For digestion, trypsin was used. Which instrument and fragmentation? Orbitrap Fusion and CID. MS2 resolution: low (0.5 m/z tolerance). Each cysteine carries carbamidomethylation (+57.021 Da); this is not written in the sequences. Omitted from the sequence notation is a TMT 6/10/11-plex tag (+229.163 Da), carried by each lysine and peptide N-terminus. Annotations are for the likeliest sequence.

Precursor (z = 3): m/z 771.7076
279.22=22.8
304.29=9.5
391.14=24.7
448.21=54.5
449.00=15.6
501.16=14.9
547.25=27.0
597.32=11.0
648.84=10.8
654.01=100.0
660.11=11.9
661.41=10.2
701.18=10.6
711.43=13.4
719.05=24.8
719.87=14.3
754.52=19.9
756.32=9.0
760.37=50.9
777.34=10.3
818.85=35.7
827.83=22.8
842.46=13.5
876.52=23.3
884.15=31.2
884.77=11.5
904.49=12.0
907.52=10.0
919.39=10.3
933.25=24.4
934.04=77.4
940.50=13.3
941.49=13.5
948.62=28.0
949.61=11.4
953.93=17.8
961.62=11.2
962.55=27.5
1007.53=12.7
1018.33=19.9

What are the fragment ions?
{"304.29": "y2 +ER", "391.14": "y3 +S", "448.21": "y4 +G", "547.25": "y5 +V", "660.11": "y6 +L", "876.52": "y8 +SE", "1007.53": "y9 +M", "701.18": "b4", "919.39": "b6 +AF", "654.01": "b9 2+ +CNL", "827.83": "b12 2+ +MSE", "884.15": "b13 2+ +L"}

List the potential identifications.
#1 QVDEAFCNLMSELVGSER | 99%

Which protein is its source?
RING-type E3 ubiquitin transferase (PAPYR_8534, A0ABQ8UAG5), residues 1395 to 1412.

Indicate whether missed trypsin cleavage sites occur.
No site was missed.